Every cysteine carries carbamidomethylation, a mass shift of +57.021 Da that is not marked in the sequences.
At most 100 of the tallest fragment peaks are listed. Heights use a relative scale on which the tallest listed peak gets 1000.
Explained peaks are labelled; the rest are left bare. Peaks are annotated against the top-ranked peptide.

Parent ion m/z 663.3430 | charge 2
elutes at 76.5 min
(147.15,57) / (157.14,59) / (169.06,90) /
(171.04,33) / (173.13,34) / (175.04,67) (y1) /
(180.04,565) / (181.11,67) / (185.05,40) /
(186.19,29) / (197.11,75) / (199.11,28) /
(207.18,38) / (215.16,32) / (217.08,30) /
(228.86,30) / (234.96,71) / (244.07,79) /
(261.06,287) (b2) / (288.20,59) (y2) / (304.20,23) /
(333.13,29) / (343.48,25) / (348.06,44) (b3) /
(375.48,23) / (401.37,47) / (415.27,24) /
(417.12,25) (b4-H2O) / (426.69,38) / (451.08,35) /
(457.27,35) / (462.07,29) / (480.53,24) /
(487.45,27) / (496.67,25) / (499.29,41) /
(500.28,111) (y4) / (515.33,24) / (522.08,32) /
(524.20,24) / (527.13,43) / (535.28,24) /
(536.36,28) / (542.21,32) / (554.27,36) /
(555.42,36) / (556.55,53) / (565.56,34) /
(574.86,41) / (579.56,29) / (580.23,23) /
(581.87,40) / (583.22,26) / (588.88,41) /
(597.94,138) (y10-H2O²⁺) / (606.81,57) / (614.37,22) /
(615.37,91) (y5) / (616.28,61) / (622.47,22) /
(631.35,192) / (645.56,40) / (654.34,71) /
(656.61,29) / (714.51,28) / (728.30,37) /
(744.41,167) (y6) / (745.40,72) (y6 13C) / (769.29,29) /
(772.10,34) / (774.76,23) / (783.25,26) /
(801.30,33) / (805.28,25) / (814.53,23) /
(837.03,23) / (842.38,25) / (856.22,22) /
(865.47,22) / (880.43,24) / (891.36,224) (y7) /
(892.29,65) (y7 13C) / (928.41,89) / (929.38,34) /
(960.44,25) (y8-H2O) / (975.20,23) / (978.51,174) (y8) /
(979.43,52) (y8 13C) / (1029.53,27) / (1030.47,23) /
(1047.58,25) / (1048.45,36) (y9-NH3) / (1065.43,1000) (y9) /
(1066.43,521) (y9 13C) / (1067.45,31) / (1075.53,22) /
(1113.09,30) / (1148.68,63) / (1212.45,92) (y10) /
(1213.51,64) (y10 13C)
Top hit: IM[+15.9949]SSFEDVLLR
Reliability: 99%
PTMs: oxidation on M2
Formula: C58H96N14O19S
Precursor error: +1.3 ppm
Bonds covered: 9 of 10
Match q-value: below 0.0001
From protein: Arginine--tRNA ligase (argS, D6GS34)
Location: 490-500
Measured neutral mass: 1324.671 Da
Order not shown by the fragments: V8-L9

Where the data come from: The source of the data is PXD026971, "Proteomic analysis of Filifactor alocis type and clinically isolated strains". Biological source: Filifactor alocis. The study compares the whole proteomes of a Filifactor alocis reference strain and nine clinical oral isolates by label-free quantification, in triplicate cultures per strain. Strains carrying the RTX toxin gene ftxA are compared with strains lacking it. The sample: material: cells; medium: fastidious anaerobe agar; time: 3 days; extract: tryptic digest (PreOmics iST). Digestion enzyme: trypsin. The instrument was Orbitrap Fusion, and the fragmentation method was HCD. Fragment masses are of low resolution, good to about 0.5 m/z.